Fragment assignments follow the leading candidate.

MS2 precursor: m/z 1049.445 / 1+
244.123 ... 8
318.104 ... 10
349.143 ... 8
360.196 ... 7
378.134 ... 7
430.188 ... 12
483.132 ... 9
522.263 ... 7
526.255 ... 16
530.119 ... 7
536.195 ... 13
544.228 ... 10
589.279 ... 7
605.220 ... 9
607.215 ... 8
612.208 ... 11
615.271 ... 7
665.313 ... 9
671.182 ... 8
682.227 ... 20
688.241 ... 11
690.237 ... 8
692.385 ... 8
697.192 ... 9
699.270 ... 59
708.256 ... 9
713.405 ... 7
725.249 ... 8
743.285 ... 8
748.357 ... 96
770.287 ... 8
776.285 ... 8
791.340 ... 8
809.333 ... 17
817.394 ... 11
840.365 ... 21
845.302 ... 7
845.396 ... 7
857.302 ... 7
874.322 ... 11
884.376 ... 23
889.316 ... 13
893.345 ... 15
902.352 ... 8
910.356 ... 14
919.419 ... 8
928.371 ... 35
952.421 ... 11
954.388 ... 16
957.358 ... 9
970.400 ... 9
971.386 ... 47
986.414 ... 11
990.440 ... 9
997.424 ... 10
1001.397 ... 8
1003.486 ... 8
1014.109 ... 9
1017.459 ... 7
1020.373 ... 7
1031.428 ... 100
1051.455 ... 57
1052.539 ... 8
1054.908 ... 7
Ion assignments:
* 522.263 = y5+
* 526.255 = int(PEGNK)
* 682.227 = b7-NH3+
* 699.270 = b7+
* 748.357 = y7+
* 809.333 = b8-H2O+
* 845.396 = y8-H2O+
* 884.376 = b9+
* 1031.428 = precursor-H2O+
Proposed sequence: GEDPEGNKGF, 90%
Modifications: none
Elemental formula: C44H64N12O18
Theoretical neutral mass: 1048.4462 Da
Intensity explained: 36%
Protein: Protein capicua homolog (CIC, Q96RK0)
Protein positions: 1390-1399
Species: Homo sapiens
Neutral mass: 1048.438 Da
Order taken from the database: G1-D3, P4-E5, G6-N7, K8-G9

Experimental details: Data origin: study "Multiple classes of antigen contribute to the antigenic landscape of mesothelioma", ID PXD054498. The material is from Homo sapiens. The sample: material: pleural effusion cells; clinical group: epithelioid malignant pleural mesothelioma; extract: HLA class I peptides (W6/32 immunoprecipitation). The peptides went into the measurement without being digested by a protease. The measurements were made on Bruker Daltonics timsTOF series.